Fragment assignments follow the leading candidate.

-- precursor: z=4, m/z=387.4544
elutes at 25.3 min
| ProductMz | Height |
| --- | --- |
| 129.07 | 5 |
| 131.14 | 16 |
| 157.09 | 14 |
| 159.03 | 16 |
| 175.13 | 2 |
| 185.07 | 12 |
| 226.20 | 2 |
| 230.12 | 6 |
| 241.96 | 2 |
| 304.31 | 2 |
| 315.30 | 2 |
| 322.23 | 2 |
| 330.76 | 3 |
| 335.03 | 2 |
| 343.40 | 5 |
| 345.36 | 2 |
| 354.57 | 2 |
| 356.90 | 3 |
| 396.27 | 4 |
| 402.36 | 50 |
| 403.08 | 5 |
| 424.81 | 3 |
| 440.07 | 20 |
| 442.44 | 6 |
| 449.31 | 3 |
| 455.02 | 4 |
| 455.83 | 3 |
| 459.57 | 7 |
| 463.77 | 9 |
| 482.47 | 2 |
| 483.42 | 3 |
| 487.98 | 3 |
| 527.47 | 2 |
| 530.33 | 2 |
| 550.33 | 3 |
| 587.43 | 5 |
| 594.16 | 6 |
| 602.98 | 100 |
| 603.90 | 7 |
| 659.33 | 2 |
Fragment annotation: 442.44 -> y8^2+, 602.98 -> y11^2+, 402.36 -> y11^3+, 659.33 -> y12^2+, 463.77 -> y13^3+, 159.03 -> b2, 230.12 -> b3, 424.81 -> b9^2+, 129.07 -> y1-H2O, 131.14 -> a2, 440.07 -> b5 or y12^3+
Interpretation: SAALPSHPSISQHSK
How sure: 99%
Modified residues: none | Elemental formula: C66H107N21O22 | Precursor error: -0.9 ppm | Bond coverage: 5 of 14 | Precursor neutral mass: 1545.788 Da

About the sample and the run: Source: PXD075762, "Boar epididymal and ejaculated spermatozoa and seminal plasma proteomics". Material from Sus scrofa domesticus was analysed. Recorded for this sample: strain: Pietrain; material: epididymal spermatozoa; health: mature fertile; fraction: gel band 18; extract: SDS extraction, SDS-PAGE in-gel tryptic digest. Enzyme used for proteolysis: trypsin. Spectra were recorded on LTQ Orbitrap Velos using CID fragmentation. Fragment m/z values are accurate only to about 0.5.